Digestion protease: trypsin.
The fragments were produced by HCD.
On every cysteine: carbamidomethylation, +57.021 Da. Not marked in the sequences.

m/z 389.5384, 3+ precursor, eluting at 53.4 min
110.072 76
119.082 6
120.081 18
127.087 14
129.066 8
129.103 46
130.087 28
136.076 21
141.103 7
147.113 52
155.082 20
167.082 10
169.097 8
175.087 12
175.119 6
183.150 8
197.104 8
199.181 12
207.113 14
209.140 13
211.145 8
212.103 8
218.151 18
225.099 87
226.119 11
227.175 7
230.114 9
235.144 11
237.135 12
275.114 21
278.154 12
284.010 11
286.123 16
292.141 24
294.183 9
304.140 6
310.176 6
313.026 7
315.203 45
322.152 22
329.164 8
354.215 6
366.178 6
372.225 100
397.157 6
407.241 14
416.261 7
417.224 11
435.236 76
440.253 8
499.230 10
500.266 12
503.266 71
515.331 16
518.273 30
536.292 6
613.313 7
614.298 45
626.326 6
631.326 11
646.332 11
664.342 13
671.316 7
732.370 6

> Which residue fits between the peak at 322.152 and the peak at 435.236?
Peak-to-peak difference 113.084; matches leucine or isoleucine (L/I), residue mass 113.084.

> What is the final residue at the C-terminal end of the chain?
K (lysine).

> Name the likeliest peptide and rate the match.
HSPLTQMGPAK
How sure: high, 99%

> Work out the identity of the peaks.
372.225 y4 | 225.099 b2 | 110.072 H immonium | 435.236 b4 | 503.266 y5 | 147.113 y1 | 129.103 y1-H2O | 614.298 y6-NH3 | 315.203 y3 | 518.273 b5-H2O | 130.087 y1-NH3 | 322.152 b3 | 155.082 internal GP | 218.151 y2 | 286.123 internal MGP | 407.241 a4 | 127.087 internal GP-CO | 664.342 b6 | 646.332 b6-H2O | 226.119 internal GPA | 631.326 y6 | 417.224 b4-H2O | 230.114 internal TQ | 212.103 internal TQ-H2O | 183.150 internal PL-CO | 211.145 internal PL | 197.104 a2 | 169.097 internal PA | 440.253 internal PLTQ | 141.103 internal PA-CO | 354.215 y4-H2O | 732.370 y7 | 304.140 b3-H2O

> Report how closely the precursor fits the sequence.
By calculation the m/z is 389.5377, which means an error of +1.7 ppm.

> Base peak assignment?
m/z 372.225: y4, the last 4 residues (GPAK), charge 1+.

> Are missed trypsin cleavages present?
None present.